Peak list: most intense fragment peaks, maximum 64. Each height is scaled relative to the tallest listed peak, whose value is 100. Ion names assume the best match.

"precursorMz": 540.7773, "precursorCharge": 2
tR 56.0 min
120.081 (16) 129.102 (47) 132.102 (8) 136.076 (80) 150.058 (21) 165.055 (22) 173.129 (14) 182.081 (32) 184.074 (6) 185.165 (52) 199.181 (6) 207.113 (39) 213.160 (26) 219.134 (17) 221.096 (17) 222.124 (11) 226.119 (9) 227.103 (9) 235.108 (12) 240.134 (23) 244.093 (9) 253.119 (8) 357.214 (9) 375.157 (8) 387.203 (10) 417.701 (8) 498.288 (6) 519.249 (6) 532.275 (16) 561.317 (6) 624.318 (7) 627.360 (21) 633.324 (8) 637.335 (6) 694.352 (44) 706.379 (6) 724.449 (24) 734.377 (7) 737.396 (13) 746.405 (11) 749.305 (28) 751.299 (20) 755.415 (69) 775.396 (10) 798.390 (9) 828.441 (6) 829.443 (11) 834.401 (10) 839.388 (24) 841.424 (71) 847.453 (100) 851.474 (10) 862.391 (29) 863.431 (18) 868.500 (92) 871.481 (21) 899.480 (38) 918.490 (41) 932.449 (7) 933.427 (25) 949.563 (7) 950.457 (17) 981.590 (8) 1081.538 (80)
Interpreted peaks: y1 (182.081) | y2 (253.119) | y5 (637.335) | y6 (694.352) | y7 (841.424) | b2 (240.134) | b3 (387.203) | b7 (828.441) | b8 (899.480) | y2-H2O (235.108) | b2-H2O (222.124) | a8 (871.481) | F immonium (120.081) | Y immonium (136.076)
Peptide call: [-17.0265]-QKFGERVAY (99%)
PTMs: cyclisation to pyroglutamate on the N-terminus | Precursor error: +0.0 ppm | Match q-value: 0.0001 | Protein: Tyrosine-protein phosphatase non-receptor type 23 (PTPN23, Q9H3S7) | Taxon: Homo sapiens | Neutral mass: 1079.540 Da | Residues whose order the peaks leave open: Q1-K2, E5-V7
Apparently also in the isolation window: VLIQRNPQL/2 at m/z 540.83, with y1 (132.102) | b2 (213.160) | y3 (357.214) | y5 (627.360) | b6 (724.449) | y6 (755.415) | y7 (868.500) | b8 (949.563) | y8 (981.590)

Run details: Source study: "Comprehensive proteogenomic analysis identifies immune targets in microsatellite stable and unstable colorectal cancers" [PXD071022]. Sampled organism(s): Homo sapiens. Peptides analyzed as is, no protease digest. Acquisition instrument: Orbitrap Ascend.